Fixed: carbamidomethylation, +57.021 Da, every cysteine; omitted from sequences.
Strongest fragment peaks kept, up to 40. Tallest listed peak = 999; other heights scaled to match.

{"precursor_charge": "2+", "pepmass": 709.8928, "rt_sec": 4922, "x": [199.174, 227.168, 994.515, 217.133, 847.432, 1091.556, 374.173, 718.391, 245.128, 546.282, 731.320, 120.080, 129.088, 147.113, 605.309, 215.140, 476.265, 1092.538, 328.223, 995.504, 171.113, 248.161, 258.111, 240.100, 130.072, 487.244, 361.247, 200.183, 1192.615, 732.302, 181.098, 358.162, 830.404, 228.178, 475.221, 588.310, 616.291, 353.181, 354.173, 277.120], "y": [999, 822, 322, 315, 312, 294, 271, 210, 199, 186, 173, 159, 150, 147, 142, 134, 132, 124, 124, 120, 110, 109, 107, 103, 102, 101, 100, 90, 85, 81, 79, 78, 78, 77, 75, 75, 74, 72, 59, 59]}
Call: LLTPFEIEDLTK - 99%
Formula: C66H107N13O21 | Intensity explained: 43% | Protein match: DnaB/C C-terminal domain-containing protein (SPD_1405, A0A0H2ZNT4) | Location: 136-147 | Organism: Streptococcus pneumoniae
Fragment annotation:
147.11: y1+
248.16: y2+
361.25: y3+
476.27: y4+
605.31: y5+
718.39: y6+
847.43: y7+
994.52: y8+
1091.56: y9+
546.28: y9++
1192.62: y10+
328.22: b3+
830.40: y7-NH3+
358.16: internal-IED
374.17: internal-PFE
475.22: internal-TPFE
731.32: internal-PFEIED
120.08: Imm-F

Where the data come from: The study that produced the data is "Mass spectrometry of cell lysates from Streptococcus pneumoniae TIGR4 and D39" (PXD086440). The study's record names Streptococcus pneumoniae TIGR4 and Streptococcus pneumoniae D39. Sample conditions: strain: TIGR4; genotype: wild type; material: cell lysate; extract: size-exclusion fractions 4-5, >10 kDa, SDS-PAGE band. Peptides were generated by digestion with trypsin. The mass spectrometer used for acquisition was Q Exactive HF.